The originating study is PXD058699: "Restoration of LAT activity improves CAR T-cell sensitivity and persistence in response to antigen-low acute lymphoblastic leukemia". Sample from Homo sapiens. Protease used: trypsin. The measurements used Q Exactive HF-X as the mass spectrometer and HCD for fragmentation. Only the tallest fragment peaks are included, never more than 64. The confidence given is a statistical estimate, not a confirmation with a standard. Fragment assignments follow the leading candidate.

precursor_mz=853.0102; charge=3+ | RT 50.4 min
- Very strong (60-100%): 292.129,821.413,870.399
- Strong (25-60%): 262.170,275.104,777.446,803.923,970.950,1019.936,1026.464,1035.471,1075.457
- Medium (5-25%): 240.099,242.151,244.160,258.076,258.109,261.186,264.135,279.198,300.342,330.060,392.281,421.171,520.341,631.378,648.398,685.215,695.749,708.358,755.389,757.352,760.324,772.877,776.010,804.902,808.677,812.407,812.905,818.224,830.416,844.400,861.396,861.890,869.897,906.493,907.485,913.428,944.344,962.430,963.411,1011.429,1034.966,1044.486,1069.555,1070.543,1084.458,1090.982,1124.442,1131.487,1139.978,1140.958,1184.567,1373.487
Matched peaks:
279.198: y2 +QK[Label:2H(4)]
392.281: y3 +L
520.341: y4 +Q
648.398: y5 +Q
777.446: y6 +E
906.493: y7 +E
1069.555: y8 +Y
1184.567: y9 +D
757.352: y11(2+) +R[Label:13C(6)]S[Phospho]
870.399: y13(2+) +PE
1011.429: y15(2+) +S[Phospho]D
292.129: b2 +YQ
421.171: b3 +E
818.224: b6 +DS[Phospho]D
261.186: y2-18
262.170: y2-17
631.378: y5-17
708.358: y11-98(2+)
772.877: y12-98(2+)
821.413: y13-98(2+)
861.396: y13-18(2+)
861.890: y13-17(2+)
962.430: y15-98(2+)
1019.936: y16-98(2+)
1084.458: y17-98(2+)
1124.442: y17-18(2+)
275.104: b2-17
695.749: b11-98(2+)
264.135: a2
240.099: internal-QE-18
242.151: internal-QL
258.109: internal-QE
Proposed sequence: YQEDS[Phospho]DPER[Label:13C(6)]S[Phospho]DYEEQQLQK[Label:2H(4)] [confident]
Modified residues: phosphorylation on S5, a heavy SILAC label on R9, phosphorylation on S10 and a SILAC label on K19; Formula: C93[13C]6H145[2H]4N27O48P2; Calculated mass: 2555.9976 Da; Precursor mass error: +4.4 ppm; Matched intensity: 59%; Cleavages seen: 13 of 18; Precursor neutral mass: 2556.009 Da